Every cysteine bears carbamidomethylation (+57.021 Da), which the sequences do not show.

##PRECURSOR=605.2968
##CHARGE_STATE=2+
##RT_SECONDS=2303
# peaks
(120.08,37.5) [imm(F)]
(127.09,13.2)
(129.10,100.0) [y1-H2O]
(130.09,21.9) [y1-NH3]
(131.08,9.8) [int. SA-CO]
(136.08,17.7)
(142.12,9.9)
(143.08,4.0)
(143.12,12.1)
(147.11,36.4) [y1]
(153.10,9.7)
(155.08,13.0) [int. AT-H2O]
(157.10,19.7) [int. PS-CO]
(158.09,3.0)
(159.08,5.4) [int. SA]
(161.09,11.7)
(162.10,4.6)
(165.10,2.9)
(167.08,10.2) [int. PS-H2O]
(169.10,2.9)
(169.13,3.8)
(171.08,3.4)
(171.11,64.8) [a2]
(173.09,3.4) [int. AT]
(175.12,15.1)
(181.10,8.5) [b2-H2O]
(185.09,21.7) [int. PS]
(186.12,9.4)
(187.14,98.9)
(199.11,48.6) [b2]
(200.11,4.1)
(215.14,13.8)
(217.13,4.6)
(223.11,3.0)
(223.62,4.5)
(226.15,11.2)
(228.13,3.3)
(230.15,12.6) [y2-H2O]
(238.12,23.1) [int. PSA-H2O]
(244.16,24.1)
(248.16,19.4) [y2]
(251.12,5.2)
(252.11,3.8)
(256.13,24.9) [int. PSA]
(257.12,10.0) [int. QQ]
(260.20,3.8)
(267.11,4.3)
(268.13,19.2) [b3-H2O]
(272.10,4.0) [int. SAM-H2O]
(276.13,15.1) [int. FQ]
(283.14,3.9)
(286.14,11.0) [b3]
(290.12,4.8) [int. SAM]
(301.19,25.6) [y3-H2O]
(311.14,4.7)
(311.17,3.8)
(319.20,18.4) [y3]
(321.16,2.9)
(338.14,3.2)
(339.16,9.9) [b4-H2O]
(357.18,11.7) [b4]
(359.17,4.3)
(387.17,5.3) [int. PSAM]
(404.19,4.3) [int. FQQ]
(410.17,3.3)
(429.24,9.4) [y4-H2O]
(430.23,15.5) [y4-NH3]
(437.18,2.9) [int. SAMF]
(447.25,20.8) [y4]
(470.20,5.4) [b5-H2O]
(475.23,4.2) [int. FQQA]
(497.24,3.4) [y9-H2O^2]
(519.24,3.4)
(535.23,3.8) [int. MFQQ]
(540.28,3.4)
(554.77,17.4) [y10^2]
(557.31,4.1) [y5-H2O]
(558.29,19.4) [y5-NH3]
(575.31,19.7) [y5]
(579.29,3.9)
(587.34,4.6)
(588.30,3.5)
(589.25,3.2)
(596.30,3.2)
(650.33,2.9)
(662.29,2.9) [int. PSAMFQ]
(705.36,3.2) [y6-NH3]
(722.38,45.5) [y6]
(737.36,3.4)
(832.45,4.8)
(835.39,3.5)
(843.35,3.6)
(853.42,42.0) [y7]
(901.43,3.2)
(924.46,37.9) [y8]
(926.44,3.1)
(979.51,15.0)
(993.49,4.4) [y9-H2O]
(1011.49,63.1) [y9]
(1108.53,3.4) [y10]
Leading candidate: TPSAMFQQATK - 99%
Modified residues: none; Monoisotopic mass: 1208.5860 Da; From protein: Histone-lysine N-methyltransferase 2A (Kmt2a, P55200); Location: 257-267; Species: Mus musculus; Precursor neutral mass: 1208.579 Da

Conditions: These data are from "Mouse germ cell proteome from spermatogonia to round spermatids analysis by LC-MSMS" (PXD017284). Taxon: Mus musculus. Experimental condition: material: male germ cells; fraction: fraction 4. Peptides were produced with trypsin as the protease. Instrument: Q Exactive HF (fragmentation by HCD).